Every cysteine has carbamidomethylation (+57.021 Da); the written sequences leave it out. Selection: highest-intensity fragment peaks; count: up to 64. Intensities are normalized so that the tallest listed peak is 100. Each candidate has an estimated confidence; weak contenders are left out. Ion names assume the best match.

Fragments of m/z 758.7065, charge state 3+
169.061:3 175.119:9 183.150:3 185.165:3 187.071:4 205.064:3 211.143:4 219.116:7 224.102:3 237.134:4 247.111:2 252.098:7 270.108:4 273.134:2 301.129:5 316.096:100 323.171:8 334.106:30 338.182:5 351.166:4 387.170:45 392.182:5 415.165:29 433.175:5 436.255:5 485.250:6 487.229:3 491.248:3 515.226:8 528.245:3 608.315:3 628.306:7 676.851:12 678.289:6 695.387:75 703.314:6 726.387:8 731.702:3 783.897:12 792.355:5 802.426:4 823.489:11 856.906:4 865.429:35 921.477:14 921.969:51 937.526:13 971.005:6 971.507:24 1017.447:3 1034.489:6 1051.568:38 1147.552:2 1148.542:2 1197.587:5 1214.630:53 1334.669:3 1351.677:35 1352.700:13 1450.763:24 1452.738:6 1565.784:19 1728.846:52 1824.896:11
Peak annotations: 316.10: b3-H2O, 695.39: y5, 1214.63: y9, 1728.85: y13, 1051.57: y8, 334.11: b3, 415.17: b4-H2O, 1450.76: y11, 1565.78: y12, 921.48: y14++, 937.53: y7, 823.49: y6, 1824.90: y14-NH3, 175.12: y1, 515.23: int YDVH, 219.12: int M[+15.9949]V-CO, 485.25: y3, 971.01: y15++, 301.13: int HY, 392.18: int LYD, 338.18: y2, 433.18: b4, 237.13: int VH, 270.11: b3-CH4SO, 187.07: b2, 211.14: int PL, 528.25: b5-H2O, 491.25: int VLYD, 205.06: int GM[+15.9949], 169.06: b2-H2O, 183.15: int PL-CO, 1334.67: y10-NH3, 247.11: int M[+15.9949]V, 273.13: int HY-CO
Best candidate: EGM[+15.9949]VLYDVHYNNKPLFYR
Estimated confidence: high, 99%
Also possible: none found
Precursor error: +1.6 ppm
Explained intensity: 63%
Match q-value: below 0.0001
Protein: Amine oxidase (SMACR_08598, A0A8S8ZVK4)
Position in protein: 316-333
Protein's organism: Sordaria macrospora
Precursor neutral mass: 2273.098 Da
Stretches of unproven order: E1-G2, V8-H9, P14-L15

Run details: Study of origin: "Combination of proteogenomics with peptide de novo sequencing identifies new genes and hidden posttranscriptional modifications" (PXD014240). The sample was prepared from Sordaria macrospora. The sample: strain: R19027 (wild type); genotype: wild type; genome: PRJNA391581; material: mycelium; time: 7 days; medium: BMM liquid medium; method: trypsin digestion, pH 8. The digesting enzyme was trypsin.